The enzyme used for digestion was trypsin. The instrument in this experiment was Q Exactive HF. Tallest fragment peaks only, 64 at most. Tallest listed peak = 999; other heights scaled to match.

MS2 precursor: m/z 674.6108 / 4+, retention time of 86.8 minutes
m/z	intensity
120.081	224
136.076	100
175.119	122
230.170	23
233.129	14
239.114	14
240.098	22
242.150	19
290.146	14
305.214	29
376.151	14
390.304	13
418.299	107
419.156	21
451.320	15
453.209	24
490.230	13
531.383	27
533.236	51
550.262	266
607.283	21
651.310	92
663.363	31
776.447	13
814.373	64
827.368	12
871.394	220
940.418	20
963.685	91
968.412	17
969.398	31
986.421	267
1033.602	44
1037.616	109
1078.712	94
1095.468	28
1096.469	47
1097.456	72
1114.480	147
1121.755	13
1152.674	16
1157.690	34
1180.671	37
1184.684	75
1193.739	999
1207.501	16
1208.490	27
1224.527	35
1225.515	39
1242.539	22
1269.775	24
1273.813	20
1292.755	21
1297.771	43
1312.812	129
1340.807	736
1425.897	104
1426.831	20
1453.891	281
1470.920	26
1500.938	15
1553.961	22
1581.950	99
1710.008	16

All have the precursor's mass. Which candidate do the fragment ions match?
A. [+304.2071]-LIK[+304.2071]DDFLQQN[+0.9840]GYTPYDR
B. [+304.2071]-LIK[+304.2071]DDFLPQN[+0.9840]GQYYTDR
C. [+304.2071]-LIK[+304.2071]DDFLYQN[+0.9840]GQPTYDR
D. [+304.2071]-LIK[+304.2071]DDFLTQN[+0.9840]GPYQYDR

The answer is A.

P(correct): 99%
What each peak is: 175.119 is y1, 290.146 is y2, 453.209 is y3, 550.262 is y4, 651.310 is y5, 814.373 is y6, 871.394 is y7, 986.421 is y8, 1114.480 is y9, 1242.539 is y10, 418.299 is b1, 531.383 is b2, 963.685 is b3, 1078.712 is b4, 1193.739 is b5, 1340.807 is b6, 1453.891 is b7, 1581.950 is b8, 1710.008 is b9, 533.236 is y4-17, 968.412 is y8-18, 969.398 is y8-17, 1096.469 is y9-18, 1097.456 is y9-17, 1224.527 is y10-18, 1225.515 is y10-17, 390.304 is a1, 1312.812 is a6, 1425.897 is a7, 1553.961 is a8, 242.150 is int(LQ), 376.151 is int(PYD), 663.363 is int(K[+304.2071]DD), 776.447 is int(IK[+304.2071]DD), 120.081 is imm F, 136.076 is imm Y, 305.214 is intact tag